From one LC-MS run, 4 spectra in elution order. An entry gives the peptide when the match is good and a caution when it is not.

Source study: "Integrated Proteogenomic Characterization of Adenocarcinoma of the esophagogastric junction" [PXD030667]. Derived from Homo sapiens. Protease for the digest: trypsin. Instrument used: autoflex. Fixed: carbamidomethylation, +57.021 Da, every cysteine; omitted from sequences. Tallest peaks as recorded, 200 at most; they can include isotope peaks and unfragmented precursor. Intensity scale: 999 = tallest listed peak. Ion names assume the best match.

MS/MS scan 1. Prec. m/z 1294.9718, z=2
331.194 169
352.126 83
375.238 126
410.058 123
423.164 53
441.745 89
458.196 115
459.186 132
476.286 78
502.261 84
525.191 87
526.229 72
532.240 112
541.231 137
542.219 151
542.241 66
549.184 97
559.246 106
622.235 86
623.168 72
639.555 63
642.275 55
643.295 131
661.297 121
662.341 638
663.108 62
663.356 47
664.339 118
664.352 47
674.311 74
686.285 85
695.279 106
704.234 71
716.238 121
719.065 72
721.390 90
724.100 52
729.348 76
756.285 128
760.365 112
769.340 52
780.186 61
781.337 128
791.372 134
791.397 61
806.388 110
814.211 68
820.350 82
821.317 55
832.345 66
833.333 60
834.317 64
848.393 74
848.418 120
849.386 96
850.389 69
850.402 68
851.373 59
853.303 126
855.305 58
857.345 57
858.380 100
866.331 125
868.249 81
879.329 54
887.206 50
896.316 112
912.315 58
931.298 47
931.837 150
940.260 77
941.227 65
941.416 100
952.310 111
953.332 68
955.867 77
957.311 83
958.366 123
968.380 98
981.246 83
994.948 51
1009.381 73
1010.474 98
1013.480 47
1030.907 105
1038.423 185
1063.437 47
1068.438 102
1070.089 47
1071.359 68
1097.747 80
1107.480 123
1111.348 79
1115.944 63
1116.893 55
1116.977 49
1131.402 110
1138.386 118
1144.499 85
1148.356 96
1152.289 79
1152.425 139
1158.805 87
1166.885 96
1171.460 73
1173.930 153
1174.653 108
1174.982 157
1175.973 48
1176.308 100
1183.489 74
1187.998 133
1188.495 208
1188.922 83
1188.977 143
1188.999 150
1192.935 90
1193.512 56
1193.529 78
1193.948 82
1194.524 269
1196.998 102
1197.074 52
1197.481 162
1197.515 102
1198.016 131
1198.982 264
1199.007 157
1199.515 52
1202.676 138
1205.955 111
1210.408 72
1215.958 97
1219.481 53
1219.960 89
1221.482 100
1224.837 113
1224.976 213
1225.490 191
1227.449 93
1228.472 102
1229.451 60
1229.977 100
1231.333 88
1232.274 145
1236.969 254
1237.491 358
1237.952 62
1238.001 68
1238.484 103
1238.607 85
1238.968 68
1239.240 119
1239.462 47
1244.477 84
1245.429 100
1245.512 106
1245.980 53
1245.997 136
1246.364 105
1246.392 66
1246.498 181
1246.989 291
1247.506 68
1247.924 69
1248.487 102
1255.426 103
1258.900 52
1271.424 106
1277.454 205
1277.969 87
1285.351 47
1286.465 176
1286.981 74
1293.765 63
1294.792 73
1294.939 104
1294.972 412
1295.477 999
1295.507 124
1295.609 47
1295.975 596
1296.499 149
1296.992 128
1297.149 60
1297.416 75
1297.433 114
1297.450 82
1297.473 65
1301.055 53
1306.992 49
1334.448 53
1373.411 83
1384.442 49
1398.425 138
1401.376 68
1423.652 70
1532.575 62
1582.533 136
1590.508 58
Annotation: y3 (375.238); y4 (476.286); y6 (662.341); y7 (791.397); y8 (848.418); y22^2 (1173.930); y23^2 (1237.952); b5 (458.196); b6 (559.246); y23-H3PO4^2 (1188.977); y23-NH3^2 (1229.451); b6-H2O (541.231); b6-NH3 (542.219); b7-H2O (642.275); b9-H2O (896.316); b10-H2O (953.332); precursor-H3PO4^2 (1245.997); precursor-NH3^2 (1286.465); precursor^2 (1294.972); precursor-H3PO4^2 13C (1246.498); precursor-H3PO4^2 13C2 (1246.989); precursor^2 13C (1295.477); precursor^2 13C2 (1295.975)
Match: NQSGATTS(ph)SGDTES(ph)EEGEGETTVR (0.15); or NQSGATTSS(ph)GDTES(ph)EEGEGETTVR (0.15); or NQSGATTSSGDT(ph)ES(ph)EEGEGETTVR (0.15); or NQSGATT(ph)SSGDTES(ph)EEGEGETTVR (0.10); or something unlisted (0.45)

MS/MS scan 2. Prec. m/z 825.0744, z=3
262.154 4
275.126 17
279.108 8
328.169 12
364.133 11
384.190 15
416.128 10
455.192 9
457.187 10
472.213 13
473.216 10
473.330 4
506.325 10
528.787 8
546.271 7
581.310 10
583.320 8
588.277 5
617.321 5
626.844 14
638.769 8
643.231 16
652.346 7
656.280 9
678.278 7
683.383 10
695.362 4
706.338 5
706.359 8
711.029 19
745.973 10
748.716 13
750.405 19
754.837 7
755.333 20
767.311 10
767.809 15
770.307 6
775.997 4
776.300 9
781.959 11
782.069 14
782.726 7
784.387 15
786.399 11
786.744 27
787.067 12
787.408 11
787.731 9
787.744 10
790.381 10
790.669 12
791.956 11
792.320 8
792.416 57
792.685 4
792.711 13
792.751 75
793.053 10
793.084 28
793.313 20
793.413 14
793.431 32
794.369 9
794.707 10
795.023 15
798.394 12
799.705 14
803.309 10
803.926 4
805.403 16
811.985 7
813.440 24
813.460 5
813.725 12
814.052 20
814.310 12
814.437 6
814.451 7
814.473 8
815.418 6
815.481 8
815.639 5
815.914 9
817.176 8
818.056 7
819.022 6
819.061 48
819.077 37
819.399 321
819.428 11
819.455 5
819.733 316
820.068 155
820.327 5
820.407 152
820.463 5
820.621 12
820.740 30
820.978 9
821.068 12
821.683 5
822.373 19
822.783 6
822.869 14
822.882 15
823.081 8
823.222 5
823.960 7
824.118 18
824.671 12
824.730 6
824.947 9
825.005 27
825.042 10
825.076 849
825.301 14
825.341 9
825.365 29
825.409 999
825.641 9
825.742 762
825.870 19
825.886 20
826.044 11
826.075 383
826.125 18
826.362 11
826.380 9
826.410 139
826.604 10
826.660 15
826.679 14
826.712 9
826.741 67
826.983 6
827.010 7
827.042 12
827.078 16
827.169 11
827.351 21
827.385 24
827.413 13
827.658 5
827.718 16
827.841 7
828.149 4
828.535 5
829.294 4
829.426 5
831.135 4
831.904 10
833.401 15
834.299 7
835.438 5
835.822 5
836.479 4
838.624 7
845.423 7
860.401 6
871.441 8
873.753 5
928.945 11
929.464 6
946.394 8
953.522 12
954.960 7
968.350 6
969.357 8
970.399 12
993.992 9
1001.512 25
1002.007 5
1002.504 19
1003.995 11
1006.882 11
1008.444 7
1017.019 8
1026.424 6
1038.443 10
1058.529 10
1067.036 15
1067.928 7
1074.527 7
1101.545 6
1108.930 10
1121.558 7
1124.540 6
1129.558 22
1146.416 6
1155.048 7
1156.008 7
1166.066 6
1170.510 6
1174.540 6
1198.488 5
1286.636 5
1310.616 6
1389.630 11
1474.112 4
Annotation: y6 (617.321); y8 (813.440); y10^2 (528.787); y12^2 (626.844); y20^2 (1129.558); b4 (472.213); b16^2 (928.945); b14-NH3^2 (822.373); b21-H2O^2 (1155.048); precursor-H3PO4^3 (792.416); precursor-H2O^3 (819.061); precursor-NH3^3 (819.399); precursor^3 (825.076); int PM(ox)KPI (583.320); precursor-H3PO4^3 13C (792.751); precursor-H3PO4^3 13C2 (793.084); precursor-H3PO4^3 13C3 (793.413); precursor-NH3^3 13C (819.733); precursor-NH3^3 13C2 (820.068); precursor-NH3^3 13C3 (820.407); b14-NH3^2 13C (822.869); b14-NH3^2 13C (822.882)
Match: QSQQPM(ox)KPIS(ph)PVKDPVSPASQK (0.90)
PTMs: oxidation on M6 and phosphorylation on S10
Calculated monoisotopic mass: 2472.2084 Da
Intensity explained: 34%
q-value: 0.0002
Protein match: TP53-binding protein 1 (TP53BP1, Q12888)

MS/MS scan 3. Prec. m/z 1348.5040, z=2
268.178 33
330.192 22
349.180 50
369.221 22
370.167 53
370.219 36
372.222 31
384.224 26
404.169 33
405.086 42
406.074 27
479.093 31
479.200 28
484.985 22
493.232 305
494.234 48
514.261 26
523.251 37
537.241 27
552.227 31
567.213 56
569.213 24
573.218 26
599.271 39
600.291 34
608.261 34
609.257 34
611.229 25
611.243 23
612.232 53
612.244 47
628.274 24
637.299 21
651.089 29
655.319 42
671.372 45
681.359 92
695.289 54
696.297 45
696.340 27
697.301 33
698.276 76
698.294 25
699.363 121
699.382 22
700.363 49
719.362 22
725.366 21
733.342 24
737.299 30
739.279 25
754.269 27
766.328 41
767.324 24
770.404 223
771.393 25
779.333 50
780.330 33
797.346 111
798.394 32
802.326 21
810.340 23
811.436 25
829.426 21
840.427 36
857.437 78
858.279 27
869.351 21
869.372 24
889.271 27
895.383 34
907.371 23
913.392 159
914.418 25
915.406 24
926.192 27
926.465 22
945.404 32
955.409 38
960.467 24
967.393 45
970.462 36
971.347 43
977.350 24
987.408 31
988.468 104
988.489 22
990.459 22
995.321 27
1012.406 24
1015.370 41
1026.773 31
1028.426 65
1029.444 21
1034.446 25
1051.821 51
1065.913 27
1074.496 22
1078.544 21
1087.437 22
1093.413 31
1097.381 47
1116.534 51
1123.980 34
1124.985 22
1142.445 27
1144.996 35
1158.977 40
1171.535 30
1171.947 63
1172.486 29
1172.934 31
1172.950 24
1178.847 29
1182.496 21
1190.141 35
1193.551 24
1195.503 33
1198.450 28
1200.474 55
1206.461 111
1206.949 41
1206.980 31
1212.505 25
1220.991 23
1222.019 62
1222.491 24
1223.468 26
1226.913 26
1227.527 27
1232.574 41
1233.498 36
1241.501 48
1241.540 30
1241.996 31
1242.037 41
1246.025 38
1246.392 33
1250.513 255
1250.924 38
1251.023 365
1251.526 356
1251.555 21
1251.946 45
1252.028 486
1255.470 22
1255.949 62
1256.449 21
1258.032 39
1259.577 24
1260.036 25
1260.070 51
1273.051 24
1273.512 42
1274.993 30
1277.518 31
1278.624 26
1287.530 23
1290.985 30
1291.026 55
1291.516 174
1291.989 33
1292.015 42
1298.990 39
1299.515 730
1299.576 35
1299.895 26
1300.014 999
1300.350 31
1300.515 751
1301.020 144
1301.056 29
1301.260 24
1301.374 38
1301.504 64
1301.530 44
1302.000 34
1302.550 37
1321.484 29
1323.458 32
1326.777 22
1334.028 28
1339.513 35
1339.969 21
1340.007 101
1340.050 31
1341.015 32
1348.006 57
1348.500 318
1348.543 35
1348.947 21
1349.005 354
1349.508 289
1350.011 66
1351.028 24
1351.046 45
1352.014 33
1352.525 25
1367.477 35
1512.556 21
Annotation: y3 (349.180); y5 (493.232); y6 (608.261); y7 (695.289); y8 (766.328); y9 (913.392); y10 (1028.426); y12 (1200.474); y13 (1367.477); y23^2 (1171.947); y24^2 (1255.470); b5 (611.243); b6 (698.276); b7 (797.346); b9 (955.409); y9-H2O (895.383); y16-H3PO4 (1512.556); y24-H3PO4^2 (1206.461); b4-H3PO4 (384.224); b6-H3PO4 (600.291); b7-H3PO4 (699.363); b7-H2O (779.333); b8-H3PO4 (770.404); b9-H3PO4 (857.437); b10-H3PO4 (988.468); b12-H3PO4 (1116.534); precursor-H3PO4^2 (1299.515); precursor-H2O^2 (1339.513); precursor-NH3^2 (1340.007); precursor^2 (1348.500); y5 13C (494.234); y7 13C (696.297); y7 13C2 (697.301); b7-H3PO4 13C (700.363); b7-H2O 13C (780.330); precursor-H3PO4^2 13C (1300.014); precursor-H3PO4^2 13C2 (1300.515); precursor-H3PO4^2 13C3 (1301.020); precursor^2 13C (1349.005); precursor^2 13C2 (1349.508); precursor^2 13C3 (1350.011)
Match: SVS(ph)KESVASMGADS(ph)GDDFASDGSSSR (0.65); or S(ph)VSKESVASMGADS(ph)GDDFASDGSSSR (0.25); or SVSKES(ph)VASMGADS(ph)GDDFASDGSSSR (0.05)
Protein match: Golgin subfamily A member 1 (GOLGA1, Q92805)

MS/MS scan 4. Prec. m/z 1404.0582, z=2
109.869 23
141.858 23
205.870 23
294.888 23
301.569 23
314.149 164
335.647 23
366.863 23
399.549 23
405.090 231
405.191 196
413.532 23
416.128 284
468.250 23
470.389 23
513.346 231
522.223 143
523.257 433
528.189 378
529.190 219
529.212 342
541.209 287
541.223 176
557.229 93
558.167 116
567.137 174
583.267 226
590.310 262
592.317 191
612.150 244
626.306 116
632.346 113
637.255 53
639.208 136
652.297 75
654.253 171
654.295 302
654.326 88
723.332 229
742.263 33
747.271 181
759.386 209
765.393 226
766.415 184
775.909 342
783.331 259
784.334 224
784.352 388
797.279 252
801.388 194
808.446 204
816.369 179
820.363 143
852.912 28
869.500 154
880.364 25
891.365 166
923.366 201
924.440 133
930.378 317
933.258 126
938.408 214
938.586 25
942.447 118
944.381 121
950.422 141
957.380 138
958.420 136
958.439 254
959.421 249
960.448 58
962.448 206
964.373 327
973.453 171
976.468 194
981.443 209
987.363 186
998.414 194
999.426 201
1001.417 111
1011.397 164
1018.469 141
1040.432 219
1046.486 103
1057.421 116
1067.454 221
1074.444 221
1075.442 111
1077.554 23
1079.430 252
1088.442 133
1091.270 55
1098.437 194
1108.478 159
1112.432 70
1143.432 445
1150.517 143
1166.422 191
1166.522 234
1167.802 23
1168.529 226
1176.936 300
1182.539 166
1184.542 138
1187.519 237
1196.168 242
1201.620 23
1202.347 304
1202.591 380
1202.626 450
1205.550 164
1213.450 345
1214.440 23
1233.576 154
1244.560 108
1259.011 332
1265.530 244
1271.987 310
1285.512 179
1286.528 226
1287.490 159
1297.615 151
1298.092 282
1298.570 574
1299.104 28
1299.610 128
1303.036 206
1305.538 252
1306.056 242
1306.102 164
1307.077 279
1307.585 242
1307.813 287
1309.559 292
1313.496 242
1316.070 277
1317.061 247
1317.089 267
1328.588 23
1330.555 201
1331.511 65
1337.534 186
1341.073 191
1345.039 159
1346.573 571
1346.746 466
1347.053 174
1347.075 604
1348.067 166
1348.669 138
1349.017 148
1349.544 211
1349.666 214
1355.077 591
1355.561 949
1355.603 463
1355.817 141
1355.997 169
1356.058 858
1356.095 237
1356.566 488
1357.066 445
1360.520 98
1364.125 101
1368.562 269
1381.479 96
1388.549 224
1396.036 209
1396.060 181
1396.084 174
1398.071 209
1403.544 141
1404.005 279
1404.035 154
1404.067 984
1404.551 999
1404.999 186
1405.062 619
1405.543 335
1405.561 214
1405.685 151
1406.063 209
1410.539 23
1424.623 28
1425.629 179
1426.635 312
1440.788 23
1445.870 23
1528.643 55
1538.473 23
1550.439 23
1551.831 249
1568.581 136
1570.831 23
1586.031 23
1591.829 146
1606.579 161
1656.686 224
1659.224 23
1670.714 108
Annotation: y4 (523.257); y5 (652.297); y6 (723.332); y9 (1074.444); y11 (1285.512); y24^2 (1360.520); b5 (541.223); b6 (654.295); b7 (783.331); b9 (998.414); b11 (1184.542); b13 (1355.603); y9-H3PO4 (976.468); y11-H3PO4 (1187.519); b8-NH3 (880.364); b10-H2O (1067.454); b11-H2O (1166.522); b14-H3PO4 (1424.623); a6 (626.306); precursor-H3PO4^2 (1355.077); b7 13C (784.334); b9 13C (999.426); y9 13C (1075.442)
Match: SVCGHLENTSVGNS(ph)PNPSS(ph)AENSFR (0.45); or SVCGHLENTSVGNS(ph)PNPS(ph)SAENSFR (0.25); or SVCGHLENTS(ph)VGNS(ph)PNPSSAENSFR (0.05); or SVCGHLENTS(ph)VGNSPNPSS(ph)AENSFR (0.05); or something unlisted (0.20)
Protein match: GRAM domain-containing protein 2B (GRAMD2B, Q96HH9)